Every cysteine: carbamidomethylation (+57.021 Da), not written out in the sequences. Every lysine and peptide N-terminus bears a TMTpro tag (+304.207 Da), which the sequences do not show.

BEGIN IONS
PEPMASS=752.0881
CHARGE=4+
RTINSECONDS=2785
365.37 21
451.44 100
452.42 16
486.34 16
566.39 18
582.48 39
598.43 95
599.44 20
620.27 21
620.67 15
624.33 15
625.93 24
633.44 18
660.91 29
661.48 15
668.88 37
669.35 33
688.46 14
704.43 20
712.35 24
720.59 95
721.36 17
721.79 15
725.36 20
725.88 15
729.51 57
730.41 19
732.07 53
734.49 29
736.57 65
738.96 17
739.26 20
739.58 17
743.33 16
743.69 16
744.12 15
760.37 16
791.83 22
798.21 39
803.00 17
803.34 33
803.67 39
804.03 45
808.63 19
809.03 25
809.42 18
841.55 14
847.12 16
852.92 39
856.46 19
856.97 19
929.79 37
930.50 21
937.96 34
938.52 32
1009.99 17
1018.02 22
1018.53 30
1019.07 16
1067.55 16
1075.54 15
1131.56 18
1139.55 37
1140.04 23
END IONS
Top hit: QHM(+15.99)DSSTSAASSSNYCNQMM(+15.99)K
Assignment confidence: low
Other candidates: QHM(+15.99)DSSTSAASSSNYCNQM(+15.99)MK (low)
Too few site-determining ions to place the modification firmly.
Fragment matches for the first candidate:
365.37  y3++
451.44  y1
452.42  y1 isotope
566.39  y6++
598.43  y2
599.44  y2 isotope
633.44  b9++
668.88  b10++
712.35  b11++ or y3-NH3
729.51  y3
730.41  y3 isotope
791.83  y10++
856.46  b14++
937.96  b15++
1018.02  b16++
1131.56  y6

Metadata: Sample: Homo sapiens. Experimental condition: material: cultured cells; extract: OOPS interface (RNA-bound proteins); mixed conditions: mesothelioma patient-derived cell lines 7T, 8T, 13T and healthy primary control cells. Protein cleavage by trypsin. The mass spectrometer used was Orbitrap Fusion Lumos, with CID as the fragmentation method. Fragment m/z values are accurate only to about 0.5.